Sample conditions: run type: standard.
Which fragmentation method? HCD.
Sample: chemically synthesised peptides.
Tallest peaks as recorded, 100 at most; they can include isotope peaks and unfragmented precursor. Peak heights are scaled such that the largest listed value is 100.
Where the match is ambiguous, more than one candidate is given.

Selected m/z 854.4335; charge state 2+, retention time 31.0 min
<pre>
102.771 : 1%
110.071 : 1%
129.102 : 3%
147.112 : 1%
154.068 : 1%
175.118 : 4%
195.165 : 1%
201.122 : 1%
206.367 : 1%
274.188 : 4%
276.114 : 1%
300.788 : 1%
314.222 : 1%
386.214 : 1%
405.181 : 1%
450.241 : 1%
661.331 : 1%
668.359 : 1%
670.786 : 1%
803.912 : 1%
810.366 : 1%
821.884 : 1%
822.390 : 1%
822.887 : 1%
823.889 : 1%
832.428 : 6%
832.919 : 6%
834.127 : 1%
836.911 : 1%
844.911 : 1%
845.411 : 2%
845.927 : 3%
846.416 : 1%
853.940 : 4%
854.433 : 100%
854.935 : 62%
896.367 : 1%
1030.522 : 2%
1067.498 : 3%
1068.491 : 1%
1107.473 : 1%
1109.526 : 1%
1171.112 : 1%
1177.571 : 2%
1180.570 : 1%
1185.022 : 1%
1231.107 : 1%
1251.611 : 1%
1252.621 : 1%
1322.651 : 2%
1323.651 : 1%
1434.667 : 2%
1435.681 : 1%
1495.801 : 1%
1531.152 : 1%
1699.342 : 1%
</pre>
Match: TQRAAIGNSMFQEVR
Estimated probability: 99%
Calculated monoisotopic mass: 1706.8522 Da
Intensity explained: 80%
Labelled peaks:
854.433: prec^2
854.935: prec^2+i
274.188: y2
175.118: y1
845.927: prec-NH3^2
1067.498: y9
845.411: prec-H2O^2
1322.651: y12
1434.667: b13
1030.522: b10
1177.571: b11
1180.570: y10
386.214: b3
1323.651: y12+i
450.241: b9^2
1251.611: y11
1252.621: y11+i
1435.681: b13+i
803.912: y14^2
661.331: y5-NH3